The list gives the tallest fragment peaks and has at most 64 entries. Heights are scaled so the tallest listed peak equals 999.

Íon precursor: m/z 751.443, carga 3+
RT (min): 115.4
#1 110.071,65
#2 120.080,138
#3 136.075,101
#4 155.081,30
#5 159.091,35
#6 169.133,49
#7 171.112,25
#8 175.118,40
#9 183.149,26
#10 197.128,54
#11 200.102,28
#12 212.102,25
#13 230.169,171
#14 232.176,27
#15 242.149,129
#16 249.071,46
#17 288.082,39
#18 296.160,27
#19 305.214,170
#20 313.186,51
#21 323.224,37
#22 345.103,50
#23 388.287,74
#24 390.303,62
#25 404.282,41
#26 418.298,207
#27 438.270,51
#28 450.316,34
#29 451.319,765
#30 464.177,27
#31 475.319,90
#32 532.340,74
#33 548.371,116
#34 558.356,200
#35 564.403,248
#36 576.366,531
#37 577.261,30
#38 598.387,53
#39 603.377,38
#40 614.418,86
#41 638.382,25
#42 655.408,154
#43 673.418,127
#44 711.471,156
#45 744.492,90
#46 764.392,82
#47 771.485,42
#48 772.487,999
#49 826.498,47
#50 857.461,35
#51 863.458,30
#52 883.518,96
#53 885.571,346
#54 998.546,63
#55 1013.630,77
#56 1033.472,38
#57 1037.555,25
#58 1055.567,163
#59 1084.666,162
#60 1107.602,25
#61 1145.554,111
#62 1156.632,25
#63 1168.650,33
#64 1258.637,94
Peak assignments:
451.319,y1 +K(+304.21)
564.403,y2 +I
711.471,y3 +F
826.498,y4 +D
883.518,y5 +G
998.546,y6 +D
1055.567,y7 +G
1168.650,y8 +L
418.298,b1 +(+304.21)-L
475.319,b2 +G
576.366,b3 +T
673.418,b4 +P
772.487,b5 +V
885.571,b6 +L
1013.630,b7 +Q
1084.666,b8 +A
1037.555,y7-H2O
558.356,b3-H2O
655.408,b4-H2O
390.303,a1
548.371,a3
744.492,a5
169.133,int. PV-CO
171.112,int. LG
197.128,int. PV
200.102,int. QA
242.149,int. LQ
288.082,int. DGD
313.186,int. LQA
345.103,int. GDGD
438.270,int. PVLQ
120.080,Imm-F
305.214,intact tag
First choice: (+304.21)-LGTPVLQALGDGDFIK(+304.21) (confident)
Modified residues: a TMTpro tag on the N-terminus and a TMTpro tag on K16; Molecular formula: C91[13C]14H172N20[15N]4O29; Calculated mass: 2251.3073 Da; Intensity explained: 78%; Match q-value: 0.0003; Protein: Phosphoenolpyruvate carboxykinase [GTP], mitochondrial (Pck2, Q8BH04); Residues: 194-209; Species: Mus musculus; Observed mass: 2251.307 Da

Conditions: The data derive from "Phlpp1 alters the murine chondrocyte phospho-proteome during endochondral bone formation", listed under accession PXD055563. The biological material was derived from Mus musculus. Conditions of this sample: material: chondrocytes; extract: total protein (unenriched); fraction: 01. Proteins were proteolysed with trypsin. Recorded on Orbitrap Fusion Lumos.